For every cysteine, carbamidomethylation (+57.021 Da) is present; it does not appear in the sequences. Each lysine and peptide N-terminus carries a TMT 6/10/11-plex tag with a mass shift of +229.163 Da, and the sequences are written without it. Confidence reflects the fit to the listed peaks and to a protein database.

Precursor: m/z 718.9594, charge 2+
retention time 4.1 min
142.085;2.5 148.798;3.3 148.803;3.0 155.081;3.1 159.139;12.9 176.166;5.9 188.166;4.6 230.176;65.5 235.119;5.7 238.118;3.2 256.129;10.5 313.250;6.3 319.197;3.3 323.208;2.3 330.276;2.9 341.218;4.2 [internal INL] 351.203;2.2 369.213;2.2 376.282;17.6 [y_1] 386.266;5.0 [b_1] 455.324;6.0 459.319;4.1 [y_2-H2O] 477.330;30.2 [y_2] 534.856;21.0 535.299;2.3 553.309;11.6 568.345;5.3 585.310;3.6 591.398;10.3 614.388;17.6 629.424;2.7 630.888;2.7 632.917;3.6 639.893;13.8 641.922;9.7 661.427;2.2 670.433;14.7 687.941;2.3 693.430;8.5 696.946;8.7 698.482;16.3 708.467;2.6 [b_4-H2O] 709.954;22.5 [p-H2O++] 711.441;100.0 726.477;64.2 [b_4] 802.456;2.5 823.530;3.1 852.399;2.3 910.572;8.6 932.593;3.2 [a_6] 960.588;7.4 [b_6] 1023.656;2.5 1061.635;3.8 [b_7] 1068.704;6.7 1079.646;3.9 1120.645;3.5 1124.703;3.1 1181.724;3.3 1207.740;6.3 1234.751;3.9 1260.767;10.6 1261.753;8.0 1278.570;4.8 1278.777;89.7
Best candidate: RINLAYTK [90%]
PTMs: only the fixed ones; Chemical formula: C60[13C]8H115N15[15N]2O16; Theoretical neutral mass: 1435.8917 Da; Observed mass: 1435.904 Da; Termini: one end was not made by the enzyme; Residues whose order the peaks leave open: I2-L4, A5-Y6

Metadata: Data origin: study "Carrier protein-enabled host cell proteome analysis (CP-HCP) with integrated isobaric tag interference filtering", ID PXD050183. The material is from Escherichia coli. The study tests how a high-abundance recombinant protein (BSA) interferes with quantification of E. coli host cell proteins in TMT-multiplexed carrier-proteome experiments. It compares MS2 and MS3 (SPS with real-time search) acquisition methods and introduces an interference detection channel to flag co-isolation and co-fragmentation. Proteins were cut into peptides with trypsin. Which instrument and fragmentation? Orbitrap Fusion and HCD.